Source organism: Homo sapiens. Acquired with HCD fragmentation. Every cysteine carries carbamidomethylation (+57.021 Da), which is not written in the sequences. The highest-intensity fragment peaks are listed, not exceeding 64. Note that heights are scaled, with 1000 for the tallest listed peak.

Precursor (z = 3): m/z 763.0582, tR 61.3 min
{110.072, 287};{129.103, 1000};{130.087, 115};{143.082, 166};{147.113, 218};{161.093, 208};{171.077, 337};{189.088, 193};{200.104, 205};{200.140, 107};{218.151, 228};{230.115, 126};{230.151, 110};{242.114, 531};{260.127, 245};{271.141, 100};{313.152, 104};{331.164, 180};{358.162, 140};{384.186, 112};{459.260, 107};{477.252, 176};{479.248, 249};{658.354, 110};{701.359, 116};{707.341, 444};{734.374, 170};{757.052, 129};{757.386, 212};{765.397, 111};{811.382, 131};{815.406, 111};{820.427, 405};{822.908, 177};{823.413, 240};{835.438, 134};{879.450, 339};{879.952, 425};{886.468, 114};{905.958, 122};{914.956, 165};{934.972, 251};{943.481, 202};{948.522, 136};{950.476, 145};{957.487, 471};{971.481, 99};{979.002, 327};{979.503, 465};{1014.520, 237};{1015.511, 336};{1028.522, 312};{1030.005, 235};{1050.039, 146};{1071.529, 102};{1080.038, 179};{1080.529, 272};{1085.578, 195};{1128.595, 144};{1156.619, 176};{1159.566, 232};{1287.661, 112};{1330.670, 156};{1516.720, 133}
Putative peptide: KTSAAAQLDELMAHLTEMQAK, probability 0.99
Formula: C96H163N27O33S2 | Monoisotopic mass: 2286.1348 Da | Matched intensity: 67% | Protein: Leupaxin (LPXN, O60711) | Location: 86-106 | Protein's organism: Homo sapiens | Precursor neutral mass: 2286.153 Da | Residues whose order the peaks leave open: S3-A4, A6-Q7, T16-E17
Assigned peaks: {"110.072": "imm. H", "129.103": "y1-H2O", "130.087": "y1-NH3", "143.082": "internal-AA", "147.113": "y1", "161.093": "internal-TS-CO", "171.077": "internal-TS-H2O", "189.088": "internal-TS", "200.104": "internal-AQ", "200.140": "y2-H2O", "218.151": "y2", "230.115": "internal-SAA", "230.151": "b2", "242.114": "internal-TSA-H2O", "260.127": "internal-TSA", "271.141": "internal-AAQ", "331.164": "internal-TSAA", "358.162": "internal-LDE", "459.260": "b5", "477.252": "y4", "479.248": "y8(2+)", "658.354": "b7", "707.341": "y6", "734.374": "b14(2+)", "757.052": "p-H2O(3+)", "757.386": "p-NH3(3+)", "815.406": "y14(2+)", "820.427": "y7", "886.468": "b9", "905.958": "b17(2+)", "914.956": "y16(2+)", "950.476": "y17(2+)", "957.487": "y8", "971.481": "b18(2+)", "1015.511": "b10", "1028.522": "y9", "1071.529": "y20-NH3(2+)", "1080.038": "y20(2+)", "1128.595": "b11", "1159.566": "y10", "1330.670": "b13", "1516.720": "y13"}